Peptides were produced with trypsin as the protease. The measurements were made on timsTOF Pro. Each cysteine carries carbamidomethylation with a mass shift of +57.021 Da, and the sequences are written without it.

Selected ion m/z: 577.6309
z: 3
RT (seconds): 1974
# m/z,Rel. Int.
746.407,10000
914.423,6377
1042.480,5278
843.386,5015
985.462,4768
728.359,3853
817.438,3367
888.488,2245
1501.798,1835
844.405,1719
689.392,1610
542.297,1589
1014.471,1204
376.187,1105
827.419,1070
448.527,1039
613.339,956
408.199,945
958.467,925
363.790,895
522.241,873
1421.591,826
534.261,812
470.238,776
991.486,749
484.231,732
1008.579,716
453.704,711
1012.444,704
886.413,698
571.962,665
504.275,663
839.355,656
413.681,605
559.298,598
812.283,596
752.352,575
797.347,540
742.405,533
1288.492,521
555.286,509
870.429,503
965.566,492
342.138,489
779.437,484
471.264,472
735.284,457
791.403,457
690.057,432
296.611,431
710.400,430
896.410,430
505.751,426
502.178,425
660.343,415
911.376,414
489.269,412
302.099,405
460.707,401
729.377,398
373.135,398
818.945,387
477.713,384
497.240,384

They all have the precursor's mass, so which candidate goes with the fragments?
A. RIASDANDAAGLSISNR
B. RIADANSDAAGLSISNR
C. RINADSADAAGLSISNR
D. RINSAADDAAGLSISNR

Answer: D

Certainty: 99%
Peak annotations: 376.187 = y3, 413.681 = b8-NH3^2, 471.264 = b4, 484.231 = b10-H2O^2, 489.269 = y4, 542.297 = b5, 571.962 = parent-NH3^3, 613.339 = b6, 689.392 = y6, 728.359 = b7, 729.377 = y7-NH3, 746.407 = y7, 817.438 = y8, 843.386 = b8, 888.488 = y9, 896.410 = b9-H2O, 914.423 = b9, 985.462 = b10, 1042.480 = b11